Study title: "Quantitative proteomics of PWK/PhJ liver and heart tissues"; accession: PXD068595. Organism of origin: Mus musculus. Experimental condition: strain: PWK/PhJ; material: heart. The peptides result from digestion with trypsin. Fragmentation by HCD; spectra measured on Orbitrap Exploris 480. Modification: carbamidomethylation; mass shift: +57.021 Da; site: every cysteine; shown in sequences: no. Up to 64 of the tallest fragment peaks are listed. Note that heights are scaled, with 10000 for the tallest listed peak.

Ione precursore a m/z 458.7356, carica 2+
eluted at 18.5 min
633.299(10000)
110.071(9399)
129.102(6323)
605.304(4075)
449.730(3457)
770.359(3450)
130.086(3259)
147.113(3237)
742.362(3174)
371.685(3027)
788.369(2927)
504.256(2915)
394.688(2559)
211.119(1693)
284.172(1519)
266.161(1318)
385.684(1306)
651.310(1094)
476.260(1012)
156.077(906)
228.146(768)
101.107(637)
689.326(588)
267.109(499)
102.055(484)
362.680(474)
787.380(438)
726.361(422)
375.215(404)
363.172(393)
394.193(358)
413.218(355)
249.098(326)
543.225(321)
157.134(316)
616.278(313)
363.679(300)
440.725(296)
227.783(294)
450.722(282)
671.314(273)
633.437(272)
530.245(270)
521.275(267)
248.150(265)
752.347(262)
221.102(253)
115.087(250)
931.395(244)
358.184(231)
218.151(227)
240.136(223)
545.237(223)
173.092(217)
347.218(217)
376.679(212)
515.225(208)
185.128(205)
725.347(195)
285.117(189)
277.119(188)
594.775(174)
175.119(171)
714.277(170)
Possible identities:
#1 ARFEEHK, probability 99%
PTMs: none
Molecular formula: C40H61N13O12
Mass error: +0.4 ppm
Intensity explained: 77%
Backbone bonds with an ion: 5 of 6
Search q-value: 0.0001
From protein: NADH dehydrogenase [ubiquinone] 1 beta subcomplex subunit 9 (Ndufb9, Q9CQJ8)
Organism: Mus musculus
Peaks accounted for:
- 101.107: Imm-K
- 102.055: Imm-E
- 110.071: Imm-H
- 129.102: y1-H2O
- 130.086: y1-NH3
- 147.113: y1
- 211.119: b2-NH3
- 228.146: b2
- 249.098: EH-H2O internal
- 266.161: y2-H2O
- 267.109: EH internal
- 277.119: FE internal
- 284.172: y2
- 347.218: a3
- 358.184: b3-NH3
- 375.215: b3
- 376.679: b6-H2O++
- 385.684: b6++
- 413.218: y3
- 449.730: p-H2O++
- 476.260: a4
- 504.256: b4
- 543.225: FEEH internal
- 605.304: a5
- 616.278: b5-NH3
- 633.299: b5
- 671.314: y5-H2O
- 689.326: y5
- 742.362: a6
- 752.347: b6-H2O
- 770.359: b6